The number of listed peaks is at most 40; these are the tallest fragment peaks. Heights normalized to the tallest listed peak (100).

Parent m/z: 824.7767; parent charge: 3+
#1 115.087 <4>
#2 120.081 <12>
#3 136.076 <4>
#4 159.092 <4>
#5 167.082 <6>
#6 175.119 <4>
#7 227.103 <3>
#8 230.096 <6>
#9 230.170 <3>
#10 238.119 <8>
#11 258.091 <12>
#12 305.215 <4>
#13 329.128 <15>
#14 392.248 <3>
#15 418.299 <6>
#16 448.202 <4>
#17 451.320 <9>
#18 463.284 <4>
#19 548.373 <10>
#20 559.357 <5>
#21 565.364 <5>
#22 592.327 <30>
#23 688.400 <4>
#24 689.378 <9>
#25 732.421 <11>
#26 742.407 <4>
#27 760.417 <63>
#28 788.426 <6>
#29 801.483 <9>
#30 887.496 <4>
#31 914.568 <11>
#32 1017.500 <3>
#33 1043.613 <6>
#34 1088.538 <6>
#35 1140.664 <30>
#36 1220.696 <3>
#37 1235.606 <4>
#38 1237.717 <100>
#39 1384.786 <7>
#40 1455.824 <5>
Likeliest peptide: [TMTpro]-SAEPAPC[Carbamidomethyl]AFPPELLESLALR (confidence 99%)
Modified residues: a TMTpro tag on the N-terminus and carbamidomethylation on C7; Explained intensity: 84%; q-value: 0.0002; Protein: Protein KTI12 homolog (Kti12, Q5I0L7)
Fragment annotation: immonium F = 120.081, y1 = 175.119, internal-EP = 227.103, internal-PC[Carbamidomethyl]-CO = 230.096, internal-PC[Carbamidomethyl] = 258.091, whole tag = 305.215, internal-APC[Carbamidomethyl] = 329.128, b1 = 392.248, b2 = 463.284, y5 = 559.357, b3 = 592.327, y6 = 688.400, b4 = 689.378, a5 = 732.421, b5-H2O = 742.407, b5 = 760.417, y7 = 801.483, y8 = 914.568, b7 = 1017.500, y9 = 1043.613, b8 = 1088.538, y10 = 1140.664, y11-NH3 = 1220.696, b9 = 1235.606, y11 = 1237.717, y12 = 1384.786, y13 = 1455.824

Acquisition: The sample was sourced from Rattus norvegicus. The sample: material: hippocampus; time: young adult (8 weeks old at start); tmt mix: ethanol gavage and water gavage rats; fraction: 2. Proteolysis was carried out with trypsin. MS used: Q Exactive HF.